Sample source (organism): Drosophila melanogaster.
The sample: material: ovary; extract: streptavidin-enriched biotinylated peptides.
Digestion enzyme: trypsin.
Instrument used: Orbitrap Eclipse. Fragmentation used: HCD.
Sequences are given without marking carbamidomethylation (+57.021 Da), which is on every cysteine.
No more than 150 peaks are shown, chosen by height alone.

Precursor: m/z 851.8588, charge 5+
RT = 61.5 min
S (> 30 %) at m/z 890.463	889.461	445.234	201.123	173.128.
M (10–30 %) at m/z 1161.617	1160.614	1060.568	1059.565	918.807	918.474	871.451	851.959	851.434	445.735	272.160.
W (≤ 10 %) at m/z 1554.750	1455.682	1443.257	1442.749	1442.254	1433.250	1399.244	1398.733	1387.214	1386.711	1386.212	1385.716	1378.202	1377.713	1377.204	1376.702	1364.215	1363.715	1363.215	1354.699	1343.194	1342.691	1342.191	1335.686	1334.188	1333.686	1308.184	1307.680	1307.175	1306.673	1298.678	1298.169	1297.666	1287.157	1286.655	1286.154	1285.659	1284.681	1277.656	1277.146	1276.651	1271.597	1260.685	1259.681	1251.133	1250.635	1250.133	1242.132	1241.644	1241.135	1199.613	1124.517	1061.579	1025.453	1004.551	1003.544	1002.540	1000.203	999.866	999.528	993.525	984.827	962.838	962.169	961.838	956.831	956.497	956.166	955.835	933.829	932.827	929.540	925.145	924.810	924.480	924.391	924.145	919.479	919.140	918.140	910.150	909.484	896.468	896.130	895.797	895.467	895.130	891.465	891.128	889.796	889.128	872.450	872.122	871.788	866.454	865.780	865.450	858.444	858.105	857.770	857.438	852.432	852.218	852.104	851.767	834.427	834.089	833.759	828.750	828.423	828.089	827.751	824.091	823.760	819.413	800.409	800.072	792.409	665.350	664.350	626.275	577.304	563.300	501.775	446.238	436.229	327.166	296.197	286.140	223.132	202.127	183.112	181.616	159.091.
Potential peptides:
1. TVAPLNEMIQRLKQKQNFGEDEVTIIVTGLPQTSETVK	90%
Elemental formula: C186H312N50O61S
Mass error: +0.2 ppm
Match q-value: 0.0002
Protein match: Vitellogenin-1 (Yp1, P02843)
Position in protein: 104-141
Protein's organism: Drosophila melanogaster
Order taken from the database: T1-V2, P4-E22, V23-T24, S34-K38
Ions assigned:
173.128	a2
183.112	b2-H2O
201.123	b2
202.127	b2 13C
272.160	b3
327.166	internal PQT
436.229	y8-H2O++
445.234	y8++
445.735	y8++ 13C
446.238	y8++ 13C2
501.775	y9++
563.300	y5
664.350	y6
665.350	y6 13C
792.409	y7
857.438	b22+++
857.770	b22+++ 13C
858.105	b22+++ 13C2
858.444	b22+++ 13C3
871.451	y8-H2O
872.450	y8-H2O 13C
889.461	y8
890.463	y8 13C
891.465	y8 13C2
924.145	b24+++
924.480	b24+++ 13C
924.810	b24+++ 13C2
925.145	b24+++ 13C3
961.838	b25+++
962.169	b25+++ 13C
999.528	b26+++
999.866	b26+++ 13C
1000.203	b26+++ 13C2
1002.540	y9
1003.544	y9 13C
1004.551	y9 13C2
1059.565	y10
1060.568	y10 13C
1061.579	y10 13C2
1160.614	y11
1161.617	y11 13C
1259.681	y12
1260.685	y12 13C
1276.651	b22-H2O++
1277.146	b22-NH3++
1277.656	b22-NH3++ 13C
1285.659	b22++
1286.154	b22++ 13C
1286.655	b22++ 13C2
1287.157	b22++ 13C3
1376.702	b24-H2O++
1377.204	b24-H2O++ 13C
1377.713	b24-H2O++ 13C2
1378.202	b24-H2O++ 13C3
1385.716	b24++
1386.212	b24++ 13C
1386.711	b24++ 13C2
1387.214	b24++ 13C3
1433.250	b25-H2O++
1442.254	b25++
1442.749	b25++ 13C
1443.257	b25++ 13C2